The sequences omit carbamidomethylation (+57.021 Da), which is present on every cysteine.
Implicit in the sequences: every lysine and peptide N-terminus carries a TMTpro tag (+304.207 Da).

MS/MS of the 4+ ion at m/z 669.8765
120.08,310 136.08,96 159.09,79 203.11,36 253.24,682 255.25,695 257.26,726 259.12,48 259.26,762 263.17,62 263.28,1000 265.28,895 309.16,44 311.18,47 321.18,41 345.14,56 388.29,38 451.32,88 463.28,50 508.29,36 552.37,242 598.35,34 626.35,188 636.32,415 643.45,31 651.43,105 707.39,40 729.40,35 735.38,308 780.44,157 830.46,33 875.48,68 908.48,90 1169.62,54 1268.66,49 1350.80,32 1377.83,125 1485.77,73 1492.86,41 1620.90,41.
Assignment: ESDVPLKNEEFEVTK, 99%
Chemical formula: C101[13C]21H197N21[15N]6O38
Explained intensity: 22%
Backbone bonds with an ion: 8 of 14
Measured neutral mass: 2675.477 Da
Residues the ladder does not order: E1-D3, P5-K7, N8-E9, F11-E12
Annotated peaks: [(120.08, "imm(F)"), (451.32, "y1"), (552.37, "y2"), (636.32, "b3"), (643.45, "int. PLK"), (651.43, "y3"), (707.39, "a4"), (735.38, "b4"), (875.48, "b10++"), (1377.83, "b7"), (1620.90, "b9")]

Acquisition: The sample comes from Cricetulus griseus. Sample conditions: run type: fraction series; strain: CHO-K1 GS; material: cells; extract: tryptic peptides, high pH reversed-phase fraction; fraction: fraction 2. Peptides were produced with trypsin as the protease. These spectra were measured on timsTOF Pro.